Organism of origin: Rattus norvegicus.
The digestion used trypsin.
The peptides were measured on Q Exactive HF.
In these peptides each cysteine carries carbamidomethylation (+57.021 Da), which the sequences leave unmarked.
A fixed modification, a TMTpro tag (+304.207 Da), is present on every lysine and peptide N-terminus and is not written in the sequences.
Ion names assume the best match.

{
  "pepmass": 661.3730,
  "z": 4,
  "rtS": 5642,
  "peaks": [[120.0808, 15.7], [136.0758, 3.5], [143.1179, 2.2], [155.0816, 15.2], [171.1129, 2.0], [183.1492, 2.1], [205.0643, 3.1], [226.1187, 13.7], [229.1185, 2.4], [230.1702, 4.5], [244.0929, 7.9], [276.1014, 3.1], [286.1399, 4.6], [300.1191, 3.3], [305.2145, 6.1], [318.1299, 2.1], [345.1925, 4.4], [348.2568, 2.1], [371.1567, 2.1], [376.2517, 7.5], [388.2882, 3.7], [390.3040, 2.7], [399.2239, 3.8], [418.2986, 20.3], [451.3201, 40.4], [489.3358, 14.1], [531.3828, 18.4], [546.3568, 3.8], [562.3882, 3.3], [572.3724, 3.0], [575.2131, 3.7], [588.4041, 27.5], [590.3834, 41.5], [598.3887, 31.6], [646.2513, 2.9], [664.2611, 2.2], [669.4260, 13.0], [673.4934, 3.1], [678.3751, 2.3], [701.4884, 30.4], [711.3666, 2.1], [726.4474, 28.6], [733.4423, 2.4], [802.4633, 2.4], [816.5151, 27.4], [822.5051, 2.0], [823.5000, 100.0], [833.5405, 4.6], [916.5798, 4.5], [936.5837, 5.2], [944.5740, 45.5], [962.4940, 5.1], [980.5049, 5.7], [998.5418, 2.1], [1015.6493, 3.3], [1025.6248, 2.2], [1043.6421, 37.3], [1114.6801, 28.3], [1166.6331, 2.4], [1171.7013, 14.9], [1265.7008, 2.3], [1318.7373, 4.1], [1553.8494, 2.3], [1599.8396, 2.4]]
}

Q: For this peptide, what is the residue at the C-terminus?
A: Lysine, K.

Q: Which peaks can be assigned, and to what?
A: 451.32 (y1+ +K), 598.39 (y2+ +F), 669.43 (y3+ +A), 726.45 (y4+ +G), 823.50 (y5+ +P), 936.58 (y6+ +L), 1599.84 (y13+), 418.30 (b1+ +I), 531.38 (b2+ +I), 588.40 (b3+ +G), 701.49 (b4+ +L), 816.52 (b5+ +D), 944.57 (b6+ +Q), 1043.64 (b7+ +V), 1114.68 (b8+ +A), 1171.70 (b9+ +G), 1318.74 (b10+ +M[Oxidation]), 962.49 (y16-H2O++), 1025.62 (b7-H2O+), 390.30 (a1+), 673.49 (a4+), 916.58 (a6+), 1015.65 (a7+), 143.12 (internal IG-CO), 155.08 (internal PG), 171.11 (internal IG), 205.06 (internal GM[Oxidation]), 226.12 (internal PGA), 229.12 (internal LD), 244.09 (internal DQ), 276.10 (internal AGM[Oxidation]), 286.14 (internal GLD), 300.12 (internal SET-H2O), 318.13 (internal SET), 399.22 (internal IGLD), 120.08 (imm. F), 305.21 (cleaved tag)

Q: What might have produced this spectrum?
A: IIGLDQVAGM[Oxidation]SETALPGAFK (near certain, 99%)

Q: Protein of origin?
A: Myosin-9 (Myh9, Q62812), residues 618 to 637.

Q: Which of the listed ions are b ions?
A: b1, b2, b3, b4, b5, b6, b7, b8, b9 and b10.

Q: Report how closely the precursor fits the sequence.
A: The calculated m/z comes out at 661.3734, for an error of -0.7 ppm.